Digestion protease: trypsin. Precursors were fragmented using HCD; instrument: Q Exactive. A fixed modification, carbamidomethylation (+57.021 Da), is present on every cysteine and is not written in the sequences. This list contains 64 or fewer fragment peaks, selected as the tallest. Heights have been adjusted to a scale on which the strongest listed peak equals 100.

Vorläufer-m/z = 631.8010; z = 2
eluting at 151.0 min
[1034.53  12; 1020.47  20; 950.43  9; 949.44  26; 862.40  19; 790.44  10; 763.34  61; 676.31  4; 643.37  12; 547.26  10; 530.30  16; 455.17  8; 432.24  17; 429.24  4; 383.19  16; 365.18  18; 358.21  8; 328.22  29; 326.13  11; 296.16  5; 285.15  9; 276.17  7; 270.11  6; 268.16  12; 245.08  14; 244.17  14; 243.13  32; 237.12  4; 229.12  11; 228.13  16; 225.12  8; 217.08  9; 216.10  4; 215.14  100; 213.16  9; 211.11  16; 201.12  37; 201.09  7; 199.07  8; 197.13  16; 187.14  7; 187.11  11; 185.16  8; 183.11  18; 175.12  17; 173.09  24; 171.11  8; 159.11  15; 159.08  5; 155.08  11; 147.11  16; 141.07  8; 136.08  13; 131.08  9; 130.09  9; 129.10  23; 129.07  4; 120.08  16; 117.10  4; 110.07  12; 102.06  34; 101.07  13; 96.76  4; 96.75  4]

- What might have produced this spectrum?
  ELASVSEDAWR
Probability correct: 90%

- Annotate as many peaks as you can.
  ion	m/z
a1	102.06
y1	175.12
a2	215.14
b2-H2O	225.12
b2	243.13
b3-H2O	296.16
b4-H2O	383.19
y3	432.24
y4	547.26
y5	676.31
y6	763.34
y7	862.40
y8	949.44
y9	1020.47

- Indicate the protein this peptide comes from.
  Pre-mRNA-processing factor 6 (TRIADDRAFT_51004, B3SA80, Trichoplax adhaerens), residues 145 to 155.

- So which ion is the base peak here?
  m/z 215.14 is a2: the first 2 residues (EL), charge 1+, minus CO.

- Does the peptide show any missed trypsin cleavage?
  None were missed.